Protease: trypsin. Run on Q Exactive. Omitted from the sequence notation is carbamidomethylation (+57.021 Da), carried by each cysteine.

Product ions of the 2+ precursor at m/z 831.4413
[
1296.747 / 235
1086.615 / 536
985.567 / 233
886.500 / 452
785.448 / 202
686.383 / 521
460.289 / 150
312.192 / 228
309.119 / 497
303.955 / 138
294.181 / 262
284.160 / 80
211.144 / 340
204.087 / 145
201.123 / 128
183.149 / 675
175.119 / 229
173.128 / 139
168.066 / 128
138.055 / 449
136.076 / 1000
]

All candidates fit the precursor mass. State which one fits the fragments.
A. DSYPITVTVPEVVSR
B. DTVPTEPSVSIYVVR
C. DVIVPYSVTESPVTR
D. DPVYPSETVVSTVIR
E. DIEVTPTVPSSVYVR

Answer: A
Matched b and y ion counts: 8 for A, 1 for B, 1 for C, 1 for D and 1 for E.

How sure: firm, 99%
Peak labels: 175.119 = y1 | 460.289 = y4 | 686.383 = y6 | 785.448 = y7 | 886.500 = y8 | 985.567 = y9 | 1086.615 = y10 | 1296.747 = y12 | 173.128 = internal TV-CO | 183.149 = internal PI-CO | 201.123 = internal TV | 211.144 = internal PI | 294.181 = internal PIT-H2O | 312.192 = internal PIT | 136.076 = imm. Y